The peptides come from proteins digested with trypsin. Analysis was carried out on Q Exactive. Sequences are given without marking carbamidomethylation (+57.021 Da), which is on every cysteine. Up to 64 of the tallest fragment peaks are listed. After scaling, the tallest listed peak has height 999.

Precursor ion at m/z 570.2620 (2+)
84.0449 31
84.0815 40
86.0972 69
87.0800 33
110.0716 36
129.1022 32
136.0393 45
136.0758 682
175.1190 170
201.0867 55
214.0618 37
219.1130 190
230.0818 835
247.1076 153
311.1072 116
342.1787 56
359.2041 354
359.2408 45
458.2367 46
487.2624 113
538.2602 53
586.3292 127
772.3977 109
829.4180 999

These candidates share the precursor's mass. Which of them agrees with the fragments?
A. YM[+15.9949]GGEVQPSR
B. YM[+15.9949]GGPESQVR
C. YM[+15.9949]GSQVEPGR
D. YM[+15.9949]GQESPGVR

Choice A (YM[+15.9949]GGEVQPSR). Matches (b and y ions) = 7 for A, 4 for B, 5 for C and 4 for D.

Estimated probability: 0.99
Explained peaks:
175.1190  y1
359.2041  y3
487.2624  y4
586.3292  y5
772.3977  y7
829.4180  y8
311.1072  b2
342.1787  y3-17
247.1076  b2-64
538.2602  p-64(2+)
84.0449  imm. E-18
136.0758  imm. Y